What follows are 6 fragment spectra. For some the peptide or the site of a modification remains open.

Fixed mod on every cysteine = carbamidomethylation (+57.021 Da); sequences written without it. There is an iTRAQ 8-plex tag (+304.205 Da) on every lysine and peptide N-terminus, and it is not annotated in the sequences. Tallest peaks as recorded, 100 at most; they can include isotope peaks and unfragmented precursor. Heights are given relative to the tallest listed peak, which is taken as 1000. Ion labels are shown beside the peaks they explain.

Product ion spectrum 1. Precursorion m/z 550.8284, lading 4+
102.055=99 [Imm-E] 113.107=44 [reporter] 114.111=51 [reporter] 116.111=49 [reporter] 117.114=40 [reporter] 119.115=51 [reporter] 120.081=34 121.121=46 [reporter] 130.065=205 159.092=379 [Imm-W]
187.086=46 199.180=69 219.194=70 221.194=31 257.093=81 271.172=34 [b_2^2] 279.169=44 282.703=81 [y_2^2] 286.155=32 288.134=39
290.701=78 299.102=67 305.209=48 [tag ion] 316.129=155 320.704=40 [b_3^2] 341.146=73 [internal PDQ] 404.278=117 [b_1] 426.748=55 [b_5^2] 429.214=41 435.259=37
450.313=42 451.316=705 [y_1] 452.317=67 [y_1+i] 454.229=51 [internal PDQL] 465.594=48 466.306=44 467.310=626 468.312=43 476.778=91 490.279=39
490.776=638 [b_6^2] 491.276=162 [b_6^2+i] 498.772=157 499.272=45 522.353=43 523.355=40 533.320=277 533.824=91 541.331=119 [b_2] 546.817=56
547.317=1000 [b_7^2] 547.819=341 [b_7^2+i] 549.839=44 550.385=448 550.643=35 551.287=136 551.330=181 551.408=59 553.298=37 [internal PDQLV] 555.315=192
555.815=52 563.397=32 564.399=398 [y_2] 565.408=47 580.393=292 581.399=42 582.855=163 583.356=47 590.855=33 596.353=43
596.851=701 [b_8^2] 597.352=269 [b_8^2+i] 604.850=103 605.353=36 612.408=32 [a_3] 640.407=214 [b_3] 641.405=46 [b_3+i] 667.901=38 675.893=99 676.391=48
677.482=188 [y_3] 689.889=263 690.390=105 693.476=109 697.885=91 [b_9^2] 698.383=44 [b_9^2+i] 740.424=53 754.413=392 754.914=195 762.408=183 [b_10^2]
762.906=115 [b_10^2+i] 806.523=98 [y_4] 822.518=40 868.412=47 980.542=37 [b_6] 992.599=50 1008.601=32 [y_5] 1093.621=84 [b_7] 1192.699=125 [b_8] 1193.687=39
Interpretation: VHVPDQLVW[+15.9949]ELIK 0.75
Observed mass: 2199.284 Da

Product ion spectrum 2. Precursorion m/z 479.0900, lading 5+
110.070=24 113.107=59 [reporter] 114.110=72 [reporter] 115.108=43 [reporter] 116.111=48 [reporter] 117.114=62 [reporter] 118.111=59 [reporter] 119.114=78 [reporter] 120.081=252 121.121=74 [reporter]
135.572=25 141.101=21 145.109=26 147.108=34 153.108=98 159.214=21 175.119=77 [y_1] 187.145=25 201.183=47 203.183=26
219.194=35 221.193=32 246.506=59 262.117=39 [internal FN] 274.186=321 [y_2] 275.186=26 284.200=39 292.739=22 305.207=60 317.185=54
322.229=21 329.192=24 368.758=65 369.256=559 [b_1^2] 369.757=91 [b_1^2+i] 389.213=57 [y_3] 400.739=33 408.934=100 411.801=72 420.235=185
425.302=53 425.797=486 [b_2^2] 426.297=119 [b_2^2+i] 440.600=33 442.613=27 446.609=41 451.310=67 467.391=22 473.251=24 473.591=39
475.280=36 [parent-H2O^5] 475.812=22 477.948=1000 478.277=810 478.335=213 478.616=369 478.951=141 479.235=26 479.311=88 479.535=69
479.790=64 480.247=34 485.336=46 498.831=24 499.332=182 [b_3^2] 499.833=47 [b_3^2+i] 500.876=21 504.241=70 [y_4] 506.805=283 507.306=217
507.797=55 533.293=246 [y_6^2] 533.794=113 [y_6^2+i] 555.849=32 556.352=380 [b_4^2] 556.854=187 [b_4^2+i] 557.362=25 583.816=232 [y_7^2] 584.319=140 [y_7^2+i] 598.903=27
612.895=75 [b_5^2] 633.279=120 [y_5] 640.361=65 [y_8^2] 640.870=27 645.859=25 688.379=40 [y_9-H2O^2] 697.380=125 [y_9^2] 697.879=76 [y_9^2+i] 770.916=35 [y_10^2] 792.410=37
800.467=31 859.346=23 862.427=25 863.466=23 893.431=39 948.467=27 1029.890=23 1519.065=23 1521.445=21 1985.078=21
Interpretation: KLFNLTKEDDVR as its M+1 isotope 0.99
Taxon: Phaeodactylum tricornutum; Observed mass: 2390.414 Da (M+1 peak)

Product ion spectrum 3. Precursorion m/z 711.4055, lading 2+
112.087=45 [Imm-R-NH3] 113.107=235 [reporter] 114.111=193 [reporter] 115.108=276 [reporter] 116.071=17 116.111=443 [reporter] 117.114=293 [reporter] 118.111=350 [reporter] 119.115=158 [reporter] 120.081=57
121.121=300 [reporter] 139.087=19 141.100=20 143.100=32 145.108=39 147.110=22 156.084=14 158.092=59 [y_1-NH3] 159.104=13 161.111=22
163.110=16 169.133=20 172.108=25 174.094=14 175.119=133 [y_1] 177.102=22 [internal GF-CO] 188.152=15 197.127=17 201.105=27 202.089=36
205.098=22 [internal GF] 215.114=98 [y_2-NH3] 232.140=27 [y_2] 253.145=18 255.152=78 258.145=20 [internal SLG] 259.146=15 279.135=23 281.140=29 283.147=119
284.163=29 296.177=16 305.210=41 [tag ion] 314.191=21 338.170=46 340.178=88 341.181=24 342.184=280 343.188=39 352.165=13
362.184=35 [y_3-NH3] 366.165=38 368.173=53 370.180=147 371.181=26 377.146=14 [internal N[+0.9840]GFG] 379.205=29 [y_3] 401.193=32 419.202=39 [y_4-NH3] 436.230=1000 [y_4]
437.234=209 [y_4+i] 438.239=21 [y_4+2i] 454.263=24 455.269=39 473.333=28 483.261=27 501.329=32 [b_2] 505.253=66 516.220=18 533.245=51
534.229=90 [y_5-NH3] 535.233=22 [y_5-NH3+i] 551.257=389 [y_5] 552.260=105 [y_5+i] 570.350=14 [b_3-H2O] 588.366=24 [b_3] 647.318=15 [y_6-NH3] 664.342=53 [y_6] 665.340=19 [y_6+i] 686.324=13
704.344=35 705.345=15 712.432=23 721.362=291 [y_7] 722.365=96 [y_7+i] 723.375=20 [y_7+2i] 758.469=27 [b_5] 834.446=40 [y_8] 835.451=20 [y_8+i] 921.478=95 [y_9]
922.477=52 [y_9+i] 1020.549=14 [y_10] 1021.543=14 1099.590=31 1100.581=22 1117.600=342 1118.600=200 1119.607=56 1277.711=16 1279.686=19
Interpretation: PVSLGIN[+0.9840]GFGR 0.99
Error: -1.2 ppm; Observed mass: 1420.796 Da

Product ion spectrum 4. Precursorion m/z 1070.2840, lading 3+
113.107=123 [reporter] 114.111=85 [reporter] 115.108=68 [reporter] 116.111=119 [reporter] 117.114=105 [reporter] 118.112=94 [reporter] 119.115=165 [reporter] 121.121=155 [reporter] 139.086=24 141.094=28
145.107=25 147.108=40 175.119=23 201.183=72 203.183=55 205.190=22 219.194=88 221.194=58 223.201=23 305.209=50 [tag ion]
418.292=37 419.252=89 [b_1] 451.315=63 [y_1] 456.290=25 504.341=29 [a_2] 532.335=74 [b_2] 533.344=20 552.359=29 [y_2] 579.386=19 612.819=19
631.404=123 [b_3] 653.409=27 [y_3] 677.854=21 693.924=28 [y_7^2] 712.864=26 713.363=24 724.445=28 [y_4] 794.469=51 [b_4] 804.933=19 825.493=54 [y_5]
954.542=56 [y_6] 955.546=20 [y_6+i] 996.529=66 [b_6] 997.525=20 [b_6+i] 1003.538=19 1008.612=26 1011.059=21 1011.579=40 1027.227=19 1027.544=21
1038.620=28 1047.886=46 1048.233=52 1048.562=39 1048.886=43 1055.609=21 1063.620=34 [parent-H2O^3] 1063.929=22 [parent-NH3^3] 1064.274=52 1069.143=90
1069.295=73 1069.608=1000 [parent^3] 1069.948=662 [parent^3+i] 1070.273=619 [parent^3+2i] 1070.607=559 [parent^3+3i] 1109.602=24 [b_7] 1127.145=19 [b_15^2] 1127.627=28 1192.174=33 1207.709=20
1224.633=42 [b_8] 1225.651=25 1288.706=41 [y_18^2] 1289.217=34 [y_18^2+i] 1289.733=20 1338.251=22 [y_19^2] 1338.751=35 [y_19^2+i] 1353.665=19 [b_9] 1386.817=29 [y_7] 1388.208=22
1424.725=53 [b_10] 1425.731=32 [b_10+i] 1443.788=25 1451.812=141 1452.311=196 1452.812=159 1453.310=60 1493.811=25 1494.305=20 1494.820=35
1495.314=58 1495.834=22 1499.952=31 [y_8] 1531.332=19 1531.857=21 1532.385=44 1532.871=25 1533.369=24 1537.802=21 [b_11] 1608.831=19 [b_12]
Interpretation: NIVYSN[+0.9840]IDEAIAVLKETATTK as its M+2 isotope 0.90
Taxon: Phaeodactylum tricornutum; Observed mass: 3207.830 Da (M+2 peak)

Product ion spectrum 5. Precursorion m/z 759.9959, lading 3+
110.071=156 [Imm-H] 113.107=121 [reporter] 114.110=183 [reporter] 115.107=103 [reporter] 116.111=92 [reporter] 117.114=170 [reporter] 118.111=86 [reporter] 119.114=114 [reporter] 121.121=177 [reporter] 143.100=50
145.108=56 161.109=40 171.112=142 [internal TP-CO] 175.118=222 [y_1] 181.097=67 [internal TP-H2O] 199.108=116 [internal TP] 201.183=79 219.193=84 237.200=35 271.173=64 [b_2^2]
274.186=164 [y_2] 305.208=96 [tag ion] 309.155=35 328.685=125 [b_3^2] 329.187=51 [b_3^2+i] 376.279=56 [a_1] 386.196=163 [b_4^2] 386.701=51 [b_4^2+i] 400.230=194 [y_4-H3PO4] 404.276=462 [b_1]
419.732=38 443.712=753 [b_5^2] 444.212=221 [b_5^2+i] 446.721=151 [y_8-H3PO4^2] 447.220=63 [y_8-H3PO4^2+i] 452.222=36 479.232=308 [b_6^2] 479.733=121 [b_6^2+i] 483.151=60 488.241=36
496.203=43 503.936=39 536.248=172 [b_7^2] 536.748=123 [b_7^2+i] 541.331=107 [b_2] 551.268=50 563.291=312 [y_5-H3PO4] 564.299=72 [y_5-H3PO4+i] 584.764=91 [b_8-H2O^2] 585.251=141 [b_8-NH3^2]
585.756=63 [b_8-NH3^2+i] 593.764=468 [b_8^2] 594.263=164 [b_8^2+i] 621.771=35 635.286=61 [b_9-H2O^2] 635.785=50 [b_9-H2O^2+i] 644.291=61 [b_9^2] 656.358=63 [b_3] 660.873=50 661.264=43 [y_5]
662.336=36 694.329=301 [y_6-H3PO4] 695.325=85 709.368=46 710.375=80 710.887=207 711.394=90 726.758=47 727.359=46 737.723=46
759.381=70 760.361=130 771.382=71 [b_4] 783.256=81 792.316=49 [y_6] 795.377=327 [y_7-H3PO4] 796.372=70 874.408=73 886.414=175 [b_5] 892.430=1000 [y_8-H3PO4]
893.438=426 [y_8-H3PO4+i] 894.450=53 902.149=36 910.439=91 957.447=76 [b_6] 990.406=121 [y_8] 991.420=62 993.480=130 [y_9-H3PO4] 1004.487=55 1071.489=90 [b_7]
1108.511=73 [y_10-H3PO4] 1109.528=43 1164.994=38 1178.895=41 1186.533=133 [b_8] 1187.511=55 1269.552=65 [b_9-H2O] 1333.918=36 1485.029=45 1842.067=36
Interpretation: VHDDDANDTPTMYGS[+79.9663]VR as its M+1 isotope 0.99
Taxon: Phaeodactylum tricornutum; Observed mass: 2276.966 Da (M+1 peak)

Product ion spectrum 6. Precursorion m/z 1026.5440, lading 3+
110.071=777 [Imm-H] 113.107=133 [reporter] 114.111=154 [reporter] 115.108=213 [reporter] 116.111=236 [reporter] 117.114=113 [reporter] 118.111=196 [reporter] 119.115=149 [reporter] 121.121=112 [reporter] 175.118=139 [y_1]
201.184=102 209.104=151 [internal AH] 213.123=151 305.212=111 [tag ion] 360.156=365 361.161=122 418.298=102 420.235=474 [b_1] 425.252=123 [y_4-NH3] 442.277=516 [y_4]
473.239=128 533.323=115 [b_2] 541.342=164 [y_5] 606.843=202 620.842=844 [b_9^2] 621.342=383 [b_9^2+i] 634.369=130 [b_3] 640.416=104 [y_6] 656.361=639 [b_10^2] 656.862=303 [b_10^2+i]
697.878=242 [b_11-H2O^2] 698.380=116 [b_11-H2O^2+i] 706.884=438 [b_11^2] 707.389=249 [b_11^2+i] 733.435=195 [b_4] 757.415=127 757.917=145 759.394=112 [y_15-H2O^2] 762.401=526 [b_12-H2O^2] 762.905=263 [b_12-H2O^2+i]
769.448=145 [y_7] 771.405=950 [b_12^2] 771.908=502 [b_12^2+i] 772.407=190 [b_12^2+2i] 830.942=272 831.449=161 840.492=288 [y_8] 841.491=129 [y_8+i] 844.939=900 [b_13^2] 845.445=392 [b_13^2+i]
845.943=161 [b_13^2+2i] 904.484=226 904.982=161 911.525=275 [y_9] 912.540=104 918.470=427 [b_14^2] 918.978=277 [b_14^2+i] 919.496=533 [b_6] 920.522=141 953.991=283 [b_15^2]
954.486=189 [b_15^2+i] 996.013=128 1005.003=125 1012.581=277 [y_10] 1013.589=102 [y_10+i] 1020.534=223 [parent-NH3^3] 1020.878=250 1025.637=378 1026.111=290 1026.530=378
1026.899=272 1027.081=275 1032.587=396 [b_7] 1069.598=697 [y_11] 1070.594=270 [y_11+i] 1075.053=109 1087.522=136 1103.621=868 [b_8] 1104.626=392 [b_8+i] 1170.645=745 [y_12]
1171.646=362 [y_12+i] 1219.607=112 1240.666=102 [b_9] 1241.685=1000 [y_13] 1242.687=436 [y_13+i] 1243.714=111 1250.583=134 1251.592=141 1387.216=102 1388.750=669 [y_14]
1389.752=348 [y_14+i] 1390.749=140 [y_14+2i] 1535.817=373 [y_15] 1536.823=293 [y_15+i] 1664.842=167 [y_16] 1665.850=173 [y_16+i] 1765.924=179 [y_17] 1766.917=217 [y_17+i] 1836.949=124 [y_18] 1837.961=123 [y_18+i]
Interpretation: DITVGELAHATEFFATGTAAEVVPVAR as its M+1 isotope 0.99
Taxon: Phaeodactylum tricornutum; Observed mass: 3076.610 Da (M+1 peak)

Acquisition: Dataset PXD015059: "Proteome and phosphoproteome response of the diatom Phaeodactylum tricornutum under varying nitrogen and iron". Derived from Phaeodactylum tricornutum. Trypsin digestion, iTRAQ 8-plex labelling, fractionation, IMAC phosphopeptide enrichment for phospho runs, LC-MS/MS on LTQ Orbitrap Velos or Velos Pro. Proteins were proteolysed with trypsin. MS instrument: LTQ Orbitrap Velos.